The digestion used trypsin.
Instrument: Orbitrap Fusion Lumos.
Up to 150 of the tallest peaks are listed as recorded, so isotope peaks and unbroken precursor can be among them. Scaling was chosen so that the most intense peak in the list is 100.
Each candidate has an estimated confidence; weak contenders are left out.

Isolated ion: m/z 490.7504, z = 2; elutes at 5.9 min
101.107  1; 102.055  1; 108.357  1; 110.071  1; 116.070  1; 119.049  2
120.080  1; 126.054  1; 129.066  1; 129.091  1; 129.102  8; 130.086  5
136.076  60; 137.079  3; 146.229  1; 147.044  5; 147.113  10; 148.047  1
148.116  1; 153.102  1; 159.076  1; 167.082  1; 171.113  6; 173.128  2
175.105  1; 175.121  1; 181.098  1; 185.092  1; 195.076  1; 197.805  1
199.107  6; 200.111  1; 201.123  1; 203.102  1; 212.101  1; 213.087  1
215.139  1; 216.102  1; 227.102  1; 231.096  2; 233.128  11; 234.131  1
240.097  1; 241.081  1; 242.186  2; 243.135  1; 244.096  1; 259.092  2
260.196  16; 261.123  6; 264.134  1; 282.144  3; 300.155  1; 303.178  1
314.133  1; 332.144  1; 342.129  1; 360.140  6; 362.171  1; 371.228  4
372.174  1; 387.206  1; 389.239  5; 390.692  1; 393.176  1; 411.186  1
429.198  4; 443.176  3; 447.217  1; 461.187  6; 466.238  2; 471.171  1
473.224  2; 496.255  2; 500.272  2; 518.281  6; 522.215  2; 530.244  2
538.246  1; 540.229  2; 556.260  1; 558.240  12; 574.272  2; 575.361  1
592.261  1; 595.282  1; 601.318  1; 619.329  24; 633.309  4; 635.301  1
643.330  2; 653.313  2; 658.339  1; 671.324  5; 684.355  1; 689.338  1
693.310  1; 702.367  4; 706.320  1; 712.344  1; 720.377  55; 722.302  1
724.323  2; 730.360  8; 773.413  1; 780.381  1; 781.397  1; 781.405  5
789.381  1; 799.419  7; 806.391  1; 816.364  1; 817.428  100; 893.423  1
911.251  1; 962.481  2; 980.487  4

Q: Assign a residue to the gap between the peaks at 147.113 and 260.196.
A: Peak-to-peak difference 113.083; matches leucine or isoleucine (L/I), residue mass 113.084.

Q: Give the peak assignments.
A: {"147.113": "y1 +K", "260.196": "y2 +L", "389.239": "y3 +E", "518.281": "y4 +E", "619.329": "y5 +T", "720.377": "y6 +T", "817.428": "y7 +P", "261.123": "b2 +YP", "362.171": "b3 +T", "592.261": "b5 +TE", "129.102": "y1-H2O", "130.086": "y1-NH3", "242.186": "y2-H2O", "371.228": "y3-H2O", "500.272": "y4-H2O", "601.318": "y5-H2O", "702.367": "y6-H2O", "799.419": "y7-H2O", "233.128": "a2", "980.487": "p", "171.113": "internal PT-CO", "181.098": "internal PT-H2O", "185.092": "internal TT-H2O", "199.107": "internal PT", "203.102": "internal TT", "213.087": "internal TE-H2O", "215.139": "internal EL-CO", "231.096": "internal TE", "241.081": "internal EE-H2O", "243.135": "internal EL", "259.092": "internal EE", "282.144": "internal PTT-H2O", "300.155": "internal PTT", "314.133": "internal TTE-H2O", "332.144": "internal TTE", "342.129": "internal TEE-H2O", "360.140": "internal TEE", "372.174": "internal EEL", "429.198": "internal PTTE", "461.187": "internal TTEE", "473.224": "internal TEEL", "558.240": "internal PTTEE", "671.324": "internal PTTEEL", "101.107": "immonium K", "102.055": "immonium E", "136.076": "immonium Y", "137.079": "immonium Y M+1", "148.116": "y1 M+1", "200.111": "internal PT M+1", "234.131": "a2 M+1"}

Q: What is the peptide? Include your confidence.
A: YPTTEELK (prob. 0.99)

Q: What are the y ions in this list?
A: y1, y2, y3, y4, y5, y6 and y7.